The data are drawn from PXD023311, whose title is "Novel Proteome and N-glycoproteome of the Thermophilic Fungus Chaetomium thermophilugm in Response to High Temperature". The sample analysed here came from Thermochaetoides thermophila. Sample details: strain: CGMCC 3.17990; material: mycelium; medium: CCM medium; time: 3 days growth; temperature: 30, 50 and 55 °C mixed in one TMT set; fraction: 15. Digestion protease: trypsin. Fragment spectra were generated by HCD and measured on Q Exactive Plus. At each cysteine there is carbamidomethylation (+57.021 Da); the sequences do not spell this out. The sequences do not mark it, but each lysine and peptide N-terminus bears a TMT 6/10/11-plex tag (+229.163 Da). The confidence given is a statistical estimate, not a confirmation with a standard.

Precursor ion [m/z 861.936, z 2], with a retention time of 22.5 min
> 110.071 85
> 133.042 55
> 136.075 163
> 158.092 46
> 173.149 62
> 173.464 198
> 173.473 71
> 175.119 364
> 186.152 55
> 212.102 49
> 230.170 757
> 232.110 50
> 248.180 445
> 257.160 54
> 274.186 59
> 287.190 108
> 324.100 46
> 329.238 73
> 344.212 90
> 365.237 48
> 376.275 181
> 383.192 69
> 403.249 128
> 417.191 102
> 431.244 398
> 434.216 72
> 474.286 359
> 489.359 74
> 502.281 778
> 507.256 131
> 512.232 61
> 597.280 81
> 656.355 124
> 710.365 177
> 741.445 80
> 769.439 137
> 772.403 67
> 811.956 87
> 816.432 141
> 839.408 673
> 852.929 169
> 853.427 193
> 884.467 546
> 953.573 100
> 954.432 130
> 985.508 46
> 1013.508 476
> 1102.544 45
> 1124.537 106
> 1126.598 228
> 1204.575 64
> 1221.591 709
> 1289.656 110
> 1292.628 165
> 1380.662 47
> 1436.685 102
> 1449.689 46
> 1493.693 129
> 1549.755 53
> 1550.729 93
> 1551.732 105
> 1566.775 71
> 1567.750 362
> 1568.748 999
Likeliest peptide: GGSAPGIDEIYCVR (secure)
Mods: only the fixed ones | Calculated mass: 1721.8610 Da | Bonds covered: 13 of 13 | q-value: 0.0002 | Protein match: Insecticidal crystal toxin domain-containing protein (CTHT_0001460, G0RZ25) | Protein positions: 124-137 | Taxon: Chaetomium thermophilum | Observed mass: 1721.857 Da | Order not fixed by the main ion series: none
Matched peaks:
imm. C(cam): 133.042
imm. Y: 136.075
y_1-NH3: 158.092
y_1: 175.119
tag ion: 230.170
y_2-NH3: 257.160
y_2: 274.186
b_1: 287.190
int. YC: 324.100
b_2: 344.212
int. PGID: 383.192
a_3: 403.249
y_3-NH3: 417.191
b_3: 431.244
y_3: 434.216
a_4: 474.286
b_4: 502.281
int. PGIDE: 512.232
y_4: 597.280
b_6: 656.355
y_5: 710.365
a_7: 741.445
b_7: 769.439
y_6: 839.408
precursor-H2O++: 852.929
precursor-NH3++: 853.427
b_8: 884.467
y_7: 954.432
a_9: 985.508
b_9: 1013.508
y_9: 1124.537
b_10: 1126.598
y_10-NH3: 1204.575
y_10: 1221.591
b_11: 1289.656
y_11: 1292.628
y_13: 1436.685
b_12: 1449.689